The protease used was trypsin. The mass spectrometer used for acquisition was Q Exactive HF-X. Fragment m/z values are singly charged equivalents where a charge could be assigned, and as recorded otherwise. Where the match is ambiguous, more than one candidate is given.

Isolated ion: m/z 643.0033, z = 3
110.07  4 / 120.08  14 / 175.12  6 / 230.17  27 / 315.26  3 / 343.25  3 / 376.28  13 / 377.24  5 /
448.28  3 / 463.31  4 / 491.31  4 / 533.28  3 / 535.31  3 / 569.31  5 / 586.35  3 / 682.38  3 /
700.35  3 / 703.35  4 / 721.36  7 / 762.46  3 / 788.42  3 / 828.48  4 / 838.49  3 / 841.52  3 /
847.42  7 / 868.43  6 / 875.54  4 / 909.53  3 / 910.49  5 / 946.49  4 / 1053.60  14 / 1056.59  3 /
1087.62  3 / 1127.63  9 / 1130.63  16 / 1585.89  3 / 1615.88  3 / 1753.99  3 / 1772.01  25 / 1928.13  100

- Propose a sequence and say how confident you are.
  (+229.16)-TSDSTFLVFMSHGIR [0.99]

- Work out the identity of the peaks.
  175.12 y1
569.31 y5
700.35 y6
847.42 y7
946.49 y8
533.28 b3
721.36 b5
868.43 b6
703.35 b5-18
110.07 immonium H
120.08 immonium F
230.17 cleaved tag

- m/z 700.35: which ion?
  The signal at m/z 700.35 is annotated y6: the last 6 residues (MSHGIR), charge 1+.

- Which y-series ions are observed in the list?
  y1, y5, y6, y7 and y8.